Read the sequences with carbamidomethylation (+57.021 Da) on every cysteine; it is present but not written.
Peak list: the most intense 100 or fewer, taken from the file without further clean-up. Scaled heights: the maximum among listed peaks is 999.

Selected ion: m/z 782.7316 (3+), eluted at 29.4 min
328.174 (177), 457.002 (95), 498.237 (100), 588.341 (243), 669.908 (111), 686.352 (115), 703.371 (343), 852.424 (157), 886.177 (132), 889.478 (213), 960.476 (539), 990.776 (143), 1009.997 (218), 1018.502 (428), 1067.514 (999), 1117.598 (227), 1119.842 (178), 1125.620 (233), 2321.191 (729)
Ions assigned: y5 588.341, y6 +D 703.371, y8 +SV 889.478, y9 +E 1018.502, y10 +V 1117.598, y16^2 852.424, y18^2 +SE 960.476, y19^2 +V 1009.997, y20^2 +D 1067.514, y6-NH3 686.352
Plausible peptides:
* IVDVSESAGDKQVESVDVQSVR (prob. 90%)
Formula: C97H164N28O39; Calculated mass: 2345.1710 Da; Matched intensity: 65%; Bond coverage: 9 of 21; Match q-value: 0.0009

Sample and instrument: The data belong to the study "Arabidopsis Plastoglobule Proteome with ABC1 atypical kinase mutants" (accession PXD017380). The biological source of the sample is Arabidopsis thaliana. Sample conditions: strain: Col-0; time: 2.5 weeks growth; medium: soil, 16 hour photoperiod. Digestion protease: trypsin. Data were collected on Q Exactive.